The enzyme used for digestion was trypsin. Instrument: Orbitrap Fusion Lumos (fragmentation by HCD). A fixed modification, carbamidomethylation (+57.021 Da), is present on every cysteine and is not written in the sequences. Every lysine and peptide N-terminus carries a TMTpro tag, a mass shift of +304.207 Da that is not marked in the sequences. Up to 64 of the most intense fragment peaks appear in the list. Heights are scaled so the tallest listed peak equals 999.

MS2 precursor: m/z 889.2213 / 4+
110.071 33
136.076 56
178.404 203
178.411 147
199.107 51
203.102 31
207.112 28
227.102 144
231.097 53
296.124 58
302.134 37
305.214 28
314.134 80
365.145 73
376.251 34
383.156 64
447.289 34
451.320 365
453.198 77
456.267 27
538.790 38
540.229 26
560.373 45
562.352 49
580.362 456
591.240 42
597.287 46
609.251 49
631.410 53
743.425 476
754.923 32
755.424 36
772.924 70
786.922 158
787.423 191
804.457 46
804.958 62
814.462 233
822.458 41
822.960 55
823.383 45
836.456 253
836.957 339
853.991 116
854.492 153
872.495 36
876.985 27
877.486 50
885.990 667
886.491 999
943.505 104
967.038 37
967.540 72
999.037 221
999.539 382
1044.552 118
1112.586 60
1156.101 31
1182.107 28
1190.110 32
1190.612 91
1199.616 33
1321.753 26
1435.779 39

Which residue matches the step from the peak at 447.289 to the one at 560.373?
Peak-to-peak difference 113.084; matches leucine or isoleucine (L/I), residue mass 113.084.

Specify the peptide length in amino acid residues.
A total of 28 residues.

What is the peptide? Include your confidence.
AALAGGTTM(+15.99)IIDHVVPEPESSLTEAYEK
Reliability: high

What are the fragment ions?
y1 = 451.32, y2 = 580.36, y3 = 743.43, y4 = 814.46, y5 = 943.51, y6 = 1044.55, b1 = 376.25, b2 = 447.29, b3 = 560.37, b4 = 631.41, b12 = 1435.78, b13²⁺ = 786.92, b14²⁺ = 836.46, b15²⁺ = 885.99, b17²⁺ = 999.04, y2-H2O = 562.35, b15-H2O²⁺ = 876.99, b21-H2O²⁺ = 1190.11, int. PE-CO = 199.11, int. TT = 203.10, int. PE = 227.10, int. TE = 231.10, int. PES-H2O = 296.12, int. TEA = 302.13, int. PES = 314.13, int. PEPE = 453.20, int. PEPES = 540.23, imm. H = 110.07, imm. Y = 136.08, cleaved tag = 305.21, b13²⁺+i = 787.42, b14²⁺+i = 836.96, b15-H2O²⁺+i = 877.49, b15²⁺+i = 886.49, b17²⁺+i = 999.54

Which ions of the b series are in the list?
b1, b2, b3, b4, b12, b13, b14, b15 and b17.

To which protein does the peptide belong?
Dihydropyrimidinase-related protein 3 (DPYSL3, Q14195), residues 95 to 122.

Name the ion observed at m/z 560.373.
At m/z 560.373 the ion is b3, which denotes the first 3 residues (AAL), charge 1+.